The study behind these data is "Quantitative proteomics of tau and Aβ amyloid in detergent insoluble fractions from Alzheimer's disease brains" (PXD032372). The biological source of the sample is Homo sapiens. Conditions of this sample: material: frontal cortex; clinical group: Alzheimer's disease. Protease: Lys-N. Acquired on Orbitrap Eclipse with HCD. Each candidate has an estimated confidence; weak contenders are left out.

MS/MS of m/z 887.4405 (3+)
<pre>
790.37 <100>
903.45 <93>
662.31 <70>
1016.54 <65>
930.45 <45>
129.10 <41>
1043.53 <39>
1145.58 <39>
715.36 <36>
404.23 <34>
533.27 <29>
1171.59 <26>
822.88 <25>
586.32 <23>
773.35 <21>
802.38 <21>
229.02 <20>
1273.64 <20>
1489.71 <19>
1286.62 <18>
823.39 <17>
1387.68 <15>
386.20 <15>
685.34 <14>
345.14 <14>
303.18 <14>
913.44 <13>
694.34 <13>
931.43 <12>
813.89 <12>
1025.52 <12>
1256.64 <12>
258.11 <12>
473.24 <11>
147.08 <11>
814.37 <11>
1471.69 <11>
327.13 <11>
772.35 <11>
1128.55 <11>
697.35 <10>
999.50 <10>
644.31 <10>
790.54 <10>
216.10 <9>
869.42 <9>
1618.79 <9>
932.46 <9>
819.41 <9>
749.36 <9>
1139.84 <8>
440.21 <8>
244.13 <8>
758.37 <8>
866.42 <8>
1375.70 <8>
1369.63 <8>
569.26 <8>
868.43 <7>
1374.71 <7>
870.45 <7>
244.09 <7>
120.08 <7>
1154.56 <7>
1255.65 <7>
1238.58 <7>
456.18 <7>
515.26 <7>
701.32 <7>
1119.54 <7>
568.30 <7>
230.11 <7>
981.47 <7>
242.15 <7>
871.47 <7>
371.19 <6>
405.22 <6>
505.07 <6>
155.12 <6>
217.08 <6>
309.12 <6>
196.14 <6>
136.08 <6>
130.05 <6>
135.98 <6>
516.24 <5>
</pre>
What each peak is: 130.05 = y(1)-NH3 | 147.08 = y(1) | 216.10 = internal SQ | 217.08 = internal ES | 242.15 = internal QL | 244.09 = internal QD | 244.13 = b(2) | 258.11 = internal QE | 303.18 = y(2) | 327.13 = internal ESQ-H2O | 345.14 = internal ESQ | 371.19 = internal QEL | 386.20 = b(4) | 404.23 = y(3) | 473.24 = b(5) | 515.26 = y(4)-H2O | 516.24 = y(4)-NH3 | 533.27 = y(4) | 568.30 = b(6)-H2O | 586.32 = b(6) | 662.31 = y(5) | 685.34 = b(13)-H2O++ | 694.34 = b(13)++ | 697.35 = b(7)-H2O | 715.36 = b(7) | 749.36 = b(14)-H2O++ | 758.37 = b(14)++ | 772.35 = y(6)-H2O | 773.35 = y(6)-NH3 | 790.37 = y(6) | 802.38 = b(8) | 813.89 = b(15)-H2O++ | 814.37 = b(15)-NH3++ | 822.88 = b(15)++ | 903.45 = y(7) | 913.44 = b(9)-NH3 | 930.45 = b(9) | 999.50 = y(8)-NH3 | 1016.54 = y(8) | 1025.52 = b(10)-H2O | 1043.53 = b(10) | 1128.55 = y(9)-NH3 | 1145.58 = y(9) | 1154.56 = b(11)-NH3 | 1171.59 = b(11) | 1255.65 = y(10)-H2O | 1273.64 = y(10) | 1286.62 = b(12) | 1387.68 = b(13) | 1471.69 = y(12)-H2O | 1489.71 = y(12)
Best candidate: KDAASLESQLQDTQELLQEETRQ
How sure: 99%
Mods: none
Formula: C109H182N32O45
Intensity explained: 76%
Bonds covered: 20 of 22
From protein: Myosin-10 (MYH10, P35580)
Taxon: Homo sapiens
Residues the ladder does not order: K1-D2